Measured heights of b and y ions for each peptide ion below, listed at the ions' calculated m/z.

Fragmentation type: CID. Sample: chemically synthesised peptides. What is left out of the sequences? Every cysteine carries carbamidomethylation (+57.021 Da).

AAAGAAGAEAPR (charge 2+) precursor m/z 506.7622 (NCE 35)
143.081 : 2 (b2)
175.119 : 17 (y1)
214.119 : 40 (b3)
271.140 : 111 (b4)
272.172 : 281 (y2)
300.659 : 5 (y6^2+)
342.177 : 330 (b5)
343.209 : 328 (y3)
371.696 : 14 (y8^2+)
400.206 : 35 (y9^2+)
413.214 : 561 (b6)
435.725 : 502 (y10^2+)
470.236 : 114 (b7)
471.244 : 50 (y11^2+)
472.251 : 262 (y4)
541.273 : 143 (b8)
543.289 : 191 (y5)
600.310 : 999 (y6)
670.315 : 195 (b9)
671.347 : 737 (y7)
741.353 : 253 (b10)
742.384 : 192 (y8)
799.406 : 175 (y9)
838.405 : 10 (b11)
870.443 : 60 (y10)
941.480 : 1 (y11)

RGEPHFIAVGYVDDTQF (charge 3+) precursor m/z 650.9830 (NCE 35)
214.130 : 1 (b2)
289.146 : 4 (b5^2+)
294.145 : 29 (y2)
343.172 : 16 (b3)
362.680 : 16 (b6^2+)
395.193 : 13 (y3)
419.222 : 43 (b7^2+)
440.225 : 1 (b4)
454.741 : 127 (b8^2+)
510.219 : 11 (y4)
532.785 : 90 (b10^2+)
577.284 : 10 (b5)
614.317 : 314 (b11^2+)
625.246 : 61 (y5)
663.851 : 275 (b12^2+)
721.365 : 117 (b13^2+)
724.315 : 59 (y6)
724.353 : 59 (b6)
756.362 : 1 (y13^2+)
778.878 : 247 (b14^2+)
804.888 : 9 (y14^2+)
829.402 : 277 (b15^2+)
837.437 : 10 (b7)
869.410 : 4 (y15^2+)
887.378 : 9 (y7)
893.431 : 999 (b16^2+)
897.920 : 1 (y16^2+)
908.474 : 6 (b8)
944.400 : 29 (y8)
1007.542 : 9 (b9)
1043.468 : 13 (y9)
1064.564 : 4 (b10)
1114.505 : 4 (y10)
1227.589 : 2 (y11)
1227.627 : 2 (b11)
1326.695 : 1 (b12)
1441.722 : 1 (b13)

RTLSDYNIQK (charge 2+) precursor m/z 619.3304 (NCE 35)
258.156 : 230 (b2)
275.171 : 106 (y2)
368.685 : 18 (b6^2+)
371.240 : 61 (b3)
388.255 : 63 (y3)
425.706 : 62 (b7^2+)
434.214 : 2 (y7^2+)
458.272 : 47 (b4)
482.248 : 91 (b8^2+)
502.298 : 80 (y4)
541.280 : 7 (y9^2+)
546.278 : 18 (b9^2+)
573.299 : 999 (b5)
665.362 : 742 (y5)
736.362 : 197 (b6)
780.389 : 24 (y6)
850.405 : 617 (b7)
867.421 : 27 (y7)
963.489 : 686 (b8)
980.505 : 12 (y8)
1081.552 : 36 (y9)
1091.548 : 420 (b9)

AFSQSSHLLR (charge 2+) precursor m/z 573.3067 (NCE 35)
175.119 : 52 (y1)
219.113 : 106 (b2)
288.203 : 174 (y2)
306.145 : 57 (b3)
313.193 : 9 (y5^2+)
356.709 : 29 (y6^2+)
373.167 : 20 (b7^2+)
401.287 : 174 (y3)
420.738 : 86 (y7^2+)
434.203 : 22 (b4)
464.254 : 999 (y8^2+)
486.251 : 20 (b9^2+)
521.235 : 47 (b5)
537.788 : 217 (y9^2+)
538.346 : 246 (y4)
608.267 : 15 (b6)
625.378 : 263 (y5)
712.410 : 512 (y6)
745.326 : 73 (b7)
840.469 : 185 (y7)
858.410 : 113 (b8)
927.501 : 437 (y8)
971.495 : 158 (b9)
1074.569 : 5 (y9)

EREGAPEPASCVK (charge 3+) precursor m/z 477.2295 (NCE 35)
147.113 : 5 (y1)
208.100 : 1 (b3^2+)
246.181 : 2 (y2)
272.130 : 3 (b5^2+)
282.644 : 1 (y5^2+)
286.151 : 6 (b2)
320.656 : 86 (b6^2+)
331.171 : 999 (y6^2+)
385.177 : 373 (b7^2+)
406.212 : 10 (y3)
415.194 : 3 (b3)
433.704 : 31 (b8^2+)
444.218 : 309 (y8^2+)
469.222 : 38 (b9^2+)
472.215 : 5 (b4)
493.244 : 40 (y4)
508.247 : 2 (y10^2+)
512.738 : 7 (b10^2+)
543.252 : 224 (b5)
564.281 : 38 (y5)
572.769 : 5 (y11^2+)
592.754 : 7 (b11^2+)
640.305 : 2 (b6)
642.288 : 17 (b12^2+)
661.334 : 524 (y6)
769.348 : 327 (b7)
790.376 : 9 (y7)
887.429 : 3 (y8)

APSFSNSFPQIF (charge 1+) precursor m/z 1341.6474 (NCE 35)
490.230 : 28 (b5)
504.282 : 308 (y4)
604.273 : 96 (b6)
651.350 : 200 (y5)
691.305 : 47 (b7)
738.382 : 23 (y6)
838.373 : 629 (b8)
852.425 : 104 (y7)
935.426 : 70 (b9)
939.457 : 13 (y8)
1063.484 : 229 (b10)
1086.526 : 40 (y9)
1173.557 : 45 (y10)
1176.568 : 999 (b11)
1270.610 : 70 (y11)

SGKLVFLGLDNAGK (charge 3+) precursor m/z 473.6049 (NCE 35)
138.089 : 1 (y3^2+)
145.061 : 1 (b2)
147.113 : 6 (y1)
204.134 : 20 (y2)
243.158 : 3 (b5^2+)
252.624 : 4 (y5^2+)
273.156 : 75 (b3)
275.171 : 17 (y3)
309.166 : 138 (y6^2+)
316.692 : 51 (b6^2+)
337.677 : 448 (y7^2+)
373.234 : 718 (b7^2+)
386.240 : 14 (b4)
389.214 : 68 (y4)
394.219 : 253 (y8^2+)
401.745 : 281 (b8^2+)
458.287 : 539 (b9^2+)
467.753 : 59 (y9^2+)
485.308 : 108 (b5)
504.241 : 597 (y5)
515.800 : 54 (b10^2+)
517.287 : 5 (y10^2+)
572.822 : 27 (b11^2+)
573.830 : 7 (y11^2+)
608.340 : 72 (b12^2+)
617.325 : 229 (y6)
632.377 : 456 (b6)
636.851 : 30 (b13^2+)
637.877 : 20 (y12^2+)
666.388 : 2 (y13^2+)
674.347 : 999 (y7)
745.461 : 270 (b7)
787.431 : 42 (y8)
802.482 : 168 (b8)
915.566 : 2 (b9)
934.499 : 2 (y9)
1030.593 : 1 (b10)
1144.636 : 1 (b11)

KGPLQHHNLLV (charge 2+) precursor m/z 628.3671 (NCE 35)
186.124 : 1 (b2)
231.170 : 5 (y2)
283.176 : 5 (b3)
298.182 : 5 (y5^2+)
331.193 : 1 (b6^2+)
344.254 : 11 (y3)
396.261 : 17 (b4)
399.722 : 10 (b7^2+)
456.744 : 120 (b8^2+)
513.286 : 517 (b9^2+)
524.319 : 7 (b5)
535.809 : 25 (y9^2+)
564.320 : 86 (y10^2+)
569.828 : 999 (b10^2+)
595.356 : 32 (y5)
661.378 : 36 (b6)
732.415 : 11 (y6)
798.437 : 31 (b7)
860.474 : 7 (y7)
912.480 : 12 (b8)
1025.564 : 11 (b9)
1070.611 : 1 (y9)
1127.632 : 9 (y10)
1138.648 : 1 (b10)

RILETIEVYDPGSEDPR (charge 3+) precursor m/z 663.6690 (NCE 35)
194.103 : 5 (y3^2+)
270.192 : 21 (b2)
272.172 : 501 (y2)
302.140 : 11 (y5^2+)
307.187 : 8 (b5^2+)
379.177 : 426 (y7^2+)
383.277 : 30 (b3)
387.199 : 97 (y3)
428.250 : 162 (b7^2+)
436.691 : 109 (y8^2+)
477.785 : 384 (b8^2+)
512.319 : 95 (b4)
516.241 : 130 (y4)
518.223 : 176 (y9^2+)
559.316 : 624 (b9^2+)
567.757 : 179 (y10^2+)
603.273 : 143 (y5)
613.367 : 76 (b5)
616.830 : 890 (b10^2+)
632.278 : 381 (y11^2+)
693.867 : 88 (b12^2+)
726.451 : 135 (b6)
737.383 : 76 (b13^2+)
739.344 : 49 (y13^2+)
757.348 : 999 (y7)
801.904 : 204 (b14^2+)
855.493 : 354 (b7)
859.418 : 559 (b15^2+)
860.407 : 101 (y15^2+)
872.374 : 670 (y8)
954.562 : 438 (b8)
1035.438 : 197 (y9)
1117.625 : 133 (b9)
1134.506 : 50 (y10)
1232.652 : 238 (b10)
1719.807 : 3 (y15)

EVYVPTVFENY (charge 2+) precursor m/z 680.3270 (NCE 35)
229.118 : 22 (b2)
296.124 : 65 (y2)
392.182 : 161 (b3)
425.167 : 46 (y3)
491.250 : 330 (b4)
572.235 : 601 (y4)
588.303 : 11 (b5)
671.304 : 86 (y5)
689.350 : 51 (b6)
772.351 : 17 (y6)
788.419 : 504 (b7)
869.404 : 999 (y7)
935.487 : 89 (b8)
968.472 : 41 (y8)
1064.530 : 71 (b9)
1131.536 : 23 (y9)
1178.573 : 58 (b10)
1230.604 : 1 (y10)

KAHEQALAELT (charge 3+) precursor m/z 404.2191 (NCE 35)
120.066 : 52 (y1)
169.103 : 1 (b3^2+)
200.139 : 2 (b2)
233.150 : 25 (y2)
297.653 : 25 (b5^2+)
333.172 : 30 (b6^2+)
337.198 : 18 (b3)
362.192 : 4 (y3)
389.714 : 37 (b7^2+)
425.233 : 17 (b8^2+)
466.241 : 5 (b4)
489.754 : 267 (b9^2+)
506.259 : 2 (y9^2+)
546.296 : 999 (b10^2+)
546.313 : 999 (y5)
594.299 : 1 (b5)
665.337 : 3 (b6)
745.409 : 1 (y7)
778.421 : 2 (b7)
849.458 : 1 (b8)
978.500 : 5 (b9)

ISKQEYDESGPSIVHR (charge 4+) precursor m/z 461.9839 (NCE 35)
156.593 : 7 (y2^2+)
165.113 : 1 (b3^2+)
175.119 : 34 (y1)
175.448 : 34 (y4^3+)
201.123 : 37 (b2)
204.459 : 1 (y5^3+)
206.127 : 33 (y3^2+)
229.142 : 1 (b4^2+)
236.810 : 9 (y6^3+)
255.817 : 8 (y7^3+)
262.669 : 20 (y4^2+)
284.828 : 10 (y8^3+)
293.663 : 10 (b5^2+)
306.185 : 7 (y5^2+)
312.178 : 106 (y2)
329.218 : 9 (b3)
354.711 : 167 (y6^2+)
366.184 : 27 (y10^3+)
375.195 : 72 (b6^2+)
411.246 : 210 (y3)
420.539 : 54 (y11^3+)
426.738 : 346 (y8^2+)
432.709 : 157 (b7^2+)
457.277 : 1 (b4)
491.259 : 122 (y9^2+)
497.230 : 61 (b8^2+)
506.239 : 12 (y13^3+)
524.330 : 61 (y4)
540.746 : 42 (b9^2+)
548.937 : 999 (y14^3+)
557.606 : 16 (b15^3+)
569.257 : 48 (b10^2+)
586.320 : 46 (b5)
611.362 : 52 (y5)
617.783 : 5 (b11^2+)
630.304 : 80 (y11^2+)
661.299 : 85 (b12^2+)
694.826 : 41 (y12^2+)
708.415 : 54 (y6)
717.841 : 44 (b13^2+)
749.383 : 35 (b6)
758.855 : 79 (y13^2+)
765.437 : 14 (y7)
767.375 : 7 (b14^2+)
852.469 : 11 (y8)
864.410 : 18 (b7)
866.418 : 4 (y15^2+)
981.511 : 1 (y9)
993.452 : 4 (b8)
1080.484 : 2 (b9)
1137.506 : 2 (b10)
1234.559 : 1 (b11)
1321.591 : 1 (b12)